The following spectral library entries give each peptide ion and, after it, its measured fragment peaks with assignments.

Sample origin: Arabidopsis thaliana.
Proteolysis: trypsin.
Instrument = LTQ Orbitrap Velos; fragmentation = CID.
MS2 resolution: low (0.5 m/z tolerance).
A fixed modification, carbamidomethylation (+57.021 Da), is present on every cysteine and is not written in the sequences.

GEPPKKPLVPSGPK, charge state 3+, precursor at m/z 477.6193
[187.13,3] = b2+
[380.85,13]
[397.93,5] = y8++
[415.73,100]
[416.39,4]
[420.31,2]
[428.33,2]
[433.28,2]
[436.53,4]
[441.41,3]
[442.45,8]
[445.60,4]
[446.52,2]
[447.54,2]
[448.41,2]
[449.55,2]
[451.36,2]
[485.29,7] = y5+
[547.58,2]
[559.23,3]
[564.51,2]
[565.66,2]
[574.52,14] = y11++
[584.40,4] = y6+
[585.51,2]
[586.59,2]
[594.03,3]
[599.52,2]
[600.59,2]
[601.47,3]
[603.09,2]
[606.09,2]
[607.11,6]
[607.97,3]
[609.02,4]
[623.07,76] = y12++
[623.97,4]
[650.96,3]
[663.35,4]
[794.50,2] = y8+
Probability: 0.99

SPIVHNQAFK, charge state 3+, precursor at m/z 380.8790
[129.12,3] = y1-H2O+
[157.10,5] = a2+
[185.16,6] = b2+
[299.40,8]
[324.42,3]
[345.12,3]
[346.29,13]
[347.34,3]
[348.41,3]
[349.64,3]
[350.47,3]
[352.03,100] = y9+++
[352.69,3]
[353.37,4]
[387.38,3]
[415.48,4]
[422.43,21] = y7++
[425.51,4]
[441.02,8]
[453.08,3]
[463.15,3]
[464.24,9]
[470.08,21] = y8-H2O++ or y8-NH3++
[470.98,4]
[473.16,4]
[478.95,60] = y8++
[479.97,3]
[484.08,3]
[489.26,4]
[493.28,3] = y4+
[518.69,3]
[526.50,7]
[527.55,29] = y9++
[528.39,3]
[544.35,3]
[549.38,6]
[562.02,3]
[597.51,3]
[607.37,5] = y5+
[744.43,3] = y6+
Probability: 0.99

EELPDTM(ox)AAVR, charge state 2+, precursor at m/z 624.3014
[231.07,4] = a2+
[241.09,4] = b2-H2O+
[259.05,8] = b2+
[326.11,4]
[345.18,4] = y3+
[354.12,5] = b3-H2O+
[372.26,5] = b3+
[375.17,7]
[406.42,5]
[416.26,8] = y4+
[429.79,19] = y8-H2O++
[438.76,100] = y8++
[485.28,4]
[488.30,5]
[495.30,36] = y9++
[503.98,4]
[509.27,5]
[536.22,5]
[537.19,5]
[553.30,5]
[554.19,5]
[563.32,7] = y5+
[566.52,4]
[571.03,8]
[583.50,6]
[588.48,6]
[589.36,12]
[590.34,5]
[591.43,6]
[592.58,6]
[640.15,4]
[664.32,10] = y6+
[676.36,32]
[677.37,11]
[779.36,11] = y7+
[789.41,8]
[876.38,72] = y8+
[877.40,17] = y8+ M+1
[904.55,4]
[989.59,5] = y9+
Probability: 0.99